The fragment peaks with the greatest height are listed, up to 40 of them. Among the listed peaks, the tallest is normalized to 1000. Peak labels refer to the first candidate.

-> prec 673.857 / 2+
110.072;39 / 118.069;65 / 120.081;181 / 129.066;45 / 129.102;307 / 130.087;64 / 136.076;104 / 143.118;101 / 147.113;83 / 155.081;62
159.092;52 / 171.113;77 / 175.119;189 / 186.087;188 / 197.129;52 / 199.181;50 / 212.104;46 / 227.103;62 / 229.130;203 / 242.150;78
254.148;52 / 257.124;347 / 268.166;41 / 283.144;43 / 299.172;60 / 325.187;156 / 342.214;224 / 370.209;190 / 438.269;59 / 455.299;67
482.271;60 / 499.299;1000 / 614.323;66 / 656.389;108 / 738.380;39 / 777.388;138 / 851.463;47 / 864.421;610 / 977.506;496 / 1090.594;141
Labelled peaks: 175.119 y_1, 499.299 y_4, 614.323 y_5, 777.388 y_6, 864.421 y_7, 977.506 y_8, 1090.594 y_9, 129.066 b_2, 186.087 b_3, 257.124 b_4, 370.209 b_5, 482.271 y_4-NH3, 229.130 a_4, 342.214 a_5, 212.104 internal PN, 242.150 internal GAL, 325.187 internal PNL, 136.076 imm(Y)
Sequence: GAGALLSYDPNLR
Certainty: 0.99
Formula: C59H95N17O19
Calculated monoisotopic mass: 1345.6990 Da
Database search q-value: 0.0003
Protein: fructokinase (LOC100837463, I1HU67)
Neutral mass: 1345.699 Da

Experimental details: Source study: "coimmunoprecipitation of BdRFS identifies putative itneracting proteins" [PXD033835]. Sample organism: Brachypodium distachyon. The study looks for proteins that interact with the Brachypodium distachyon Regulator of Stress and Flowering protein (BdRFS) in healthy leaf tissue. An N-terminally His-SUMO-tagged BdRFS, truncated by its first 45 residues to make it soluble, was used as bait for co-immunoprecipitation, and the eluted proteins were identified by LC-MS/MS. Sample details: material: leaf; health: healthy; extract: co-immunoprecipitation eluate, in-gel trypsin digest. Proteolytic enzyme: trypsin. The instrument used was Q Exactive HF. Multiply charged fragments may be listed at their singly charged m/z, since the data were charge-deconvoluted.